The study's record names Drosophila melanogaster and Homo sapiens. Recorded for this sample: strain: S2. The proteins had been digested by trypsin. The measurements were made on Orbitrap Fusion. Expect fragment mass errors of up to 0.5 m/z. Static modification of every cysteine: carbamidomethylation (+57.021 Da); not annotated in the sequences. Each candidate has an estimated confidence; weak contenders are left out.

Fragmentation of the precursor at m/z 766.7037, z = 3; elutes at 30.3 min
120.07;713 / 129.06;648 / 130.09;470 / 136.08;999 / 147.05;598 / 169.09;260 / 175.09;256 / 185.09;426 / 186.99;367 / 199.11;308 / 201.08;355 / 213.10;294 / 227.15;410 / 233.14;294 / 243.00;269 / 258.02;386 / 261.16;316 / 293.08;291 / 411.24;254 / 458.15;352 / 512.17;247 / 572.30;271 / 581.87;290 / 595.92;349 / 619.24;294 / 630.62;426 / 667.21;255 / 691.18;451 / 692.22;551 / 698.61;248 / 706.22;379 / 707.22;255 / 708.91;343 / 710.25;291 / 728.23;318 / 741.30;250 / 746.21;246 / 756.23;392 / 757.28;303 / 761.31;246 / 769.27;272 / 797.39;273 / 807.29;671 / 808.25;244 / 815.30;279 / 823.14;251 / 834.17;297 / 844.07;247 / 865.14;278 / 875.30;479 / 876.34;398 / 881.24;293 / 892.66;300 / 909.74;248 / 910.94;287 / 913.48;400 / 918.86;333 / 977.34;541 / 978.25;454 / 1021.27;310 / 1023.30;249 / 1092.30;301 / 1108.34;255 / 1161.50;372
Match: LDGSSEIIYEVADVTSDQSAAK (high, 90%)
PTMs: none
Elemental formula: C97H156N24O40
Theoretical neutral mass: 2297.0911 Da
Explained intensity: 26%
Bond coverage: 7 of 21
Species: Drosophila melanogaster
Neutral mass: 2297.089 Da
Interpreted peaks:
  147.05 y1+
  619.24 y6+
  706.22 y7+
  807.29 y8+
  1021.27 y10+
  1092.30 y11+
  815.30 b8+
  746.21 b14++
  129.06 y1-H2O+
  910.94 y17-H2O++
  201.08 a2+
  258.02 a3+
  136.08 imm(Y)
  808.25 y8+ isotope